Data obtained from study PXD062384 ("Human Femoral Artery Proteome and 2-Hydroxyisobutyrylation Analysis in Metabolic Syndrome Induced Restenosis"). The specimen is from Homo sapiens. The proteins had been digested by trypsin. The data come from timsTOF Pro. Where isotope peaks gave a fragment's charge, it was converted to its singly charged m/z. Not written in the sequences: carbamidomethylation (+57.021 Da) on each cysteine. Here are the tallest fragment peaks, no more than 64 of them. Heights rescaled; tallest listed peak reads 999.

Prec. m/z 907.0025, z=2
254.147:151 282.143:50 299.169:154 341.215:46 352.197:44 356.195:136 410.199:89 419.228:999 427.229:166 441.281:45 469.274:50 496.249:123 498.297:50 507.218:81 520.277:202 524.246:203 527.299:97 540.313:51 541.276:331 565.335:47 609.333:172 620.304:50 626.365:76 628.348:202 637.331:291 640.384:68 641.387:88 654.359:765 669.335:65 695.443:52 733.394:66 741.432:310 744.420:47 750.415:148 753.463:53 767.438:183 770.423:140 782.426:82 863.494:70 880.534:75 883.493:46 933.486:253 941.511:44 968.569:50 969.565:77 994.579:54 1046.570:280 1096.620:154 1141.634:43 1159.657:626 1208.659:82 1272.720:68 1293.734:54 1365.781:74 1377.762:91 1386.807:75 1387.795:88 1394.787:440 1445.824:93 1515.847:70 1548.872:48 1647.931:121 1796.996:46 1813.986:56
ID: NALQNIILYHLTPGVF [0.99]
Mods: none
Matched intensity: 68%
Cleavages seen: 11 of 15
Protein match: Periostin (POSTN, Q15063)
Taxon: Homo sapiens
Precursor neutral mass: 1811.990 Da
Order not fixed by the main ion series: N1-L3, H10-L11, P13-G14
Peak identities:
m/z 419.228: y4
m/z 520.277: y5
m/z 770.423: y7
m/z 933.486: y8
m/z 1046.570: y9
m/z 1159.657: y10
m/z 1272.720: y11
m/z 299.169: b3
m/z 427.229: b4
m/z 541.276: b5
m/z 654.359: b6
m/z 767.438: b7
m/z 880.534: b8
m/z 1293.734: b11
m/z 1394.787: b12
m/z 1548.872: b14
m/z 1647.931: b15
m/z 1141.634: y10-H2O
m/z 282.143: b3-NH3
m/z 410.199: b4-NH3
m/z 524.246: b5-NH3
m/z 637.331: b6-NH3
m/z 750.415: b7-NH3
m/z 863.494: b8-NH3
m/z 1377.762: b12-NH3
m/z 626.365: a6
m/z 352.197: internal HLT
m/z 356.195: internal LQN
m/z 527.299: internal ILYH